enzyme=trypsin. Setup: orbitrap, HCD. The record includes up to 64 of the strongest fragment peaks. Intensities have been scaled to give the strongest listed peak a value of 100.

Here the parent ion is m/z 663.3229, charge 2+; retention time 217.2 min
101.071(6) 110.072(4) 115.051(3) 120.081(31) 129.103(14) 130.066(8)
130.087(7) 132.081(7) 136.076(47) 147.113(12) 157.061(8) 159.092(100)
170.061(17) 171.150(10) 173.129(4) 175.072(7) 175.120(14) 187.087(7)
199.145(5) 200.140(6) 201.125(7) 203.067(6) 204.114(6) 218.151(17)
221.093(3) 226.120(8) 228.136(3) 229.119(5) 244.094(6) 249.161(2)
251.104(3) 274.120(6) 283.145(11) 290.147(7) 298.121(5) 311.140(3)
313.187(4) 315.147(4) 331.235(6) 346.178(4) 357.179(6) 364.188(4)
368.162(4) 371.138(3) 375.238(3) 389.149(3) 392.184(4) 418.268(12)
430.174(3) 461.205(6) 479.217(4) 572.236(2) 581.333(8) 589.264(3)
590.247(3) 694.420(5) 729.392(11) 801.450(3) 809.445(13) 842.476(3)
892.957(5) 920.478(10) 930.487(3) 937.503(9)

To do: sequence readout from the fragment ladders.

Converting the precursor at m/z 663.3229 (2+) to neutral mass gives 1324.631 Da.

The y ladder begins at 19.018 (water plus a proton) and is read from the C-terminus:
y1 147.113: +128.095 = K
y2 218.151: +71.038 = A
y3 331.235: +113.084 = L/I
y4 418.268: +87.033 = S
y5 581.333: +163.065 = Y
y6 694.420: +113.087 = L/I
y7 809.445: +115.025 = D
y8 937.503: +128.058 = Q
Remainder from the last y ion to MH+: 388.14 = a gap (residues unknown)

From a start of one proton (1.007), the b ions read from the N-terminal end:
b2 203.067: +202.060 = possibly A + M, or C + V, or D + S (order not shown)
b3 389.149: +186.082 = W

Partial sequence: {202.060}WQDLYSLAK. Read L as L or I.

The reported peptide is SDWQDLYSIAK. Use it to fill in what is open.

Gap 202.060 -> SD (202.059)
Its calculated mass is 1324.630 Da, and the precursor gives 1324.631.

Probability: 0.99
Fragment matches:
m/z 101.071: immonium Q
m/z 129.103: y_1-H2O
m/z 130.087: y_1-NH3
m/z 136.076: immonium Y
m/z 147.113: y_1
m/z 159.092: immonium W
m/z 175.072: a_2
m/z 200.140: y_2-H2O
m/z 201.125: y_2-NH3
m/z 203.067: b_2
m/z 218.151: y_2
m/z 229.119: int(DL)
m/z 244.094: int(QD)
m/z 251.104: int(YS)
m/z 315.147: int(WQ)
m/z 331.235: y_3
m/z 346.178: int(LYS-H2O)
m/z 357.179: int(QDL)
m/z 364.188: int(LYS)
m/z 371.138: b_3-H2O
m/z 389.149: b_3
m/z 392.184: int(DLY)
m/z 418.268: y_4
m/z 430.174: int(DWQ)
m/z 479.217: int(DLYS)
m/z 581.333: y_5
m/z 694.420: y_6
m/z 809.445: y_7
m/z 920.478: y_8-NH3
m/z 937.503: y_8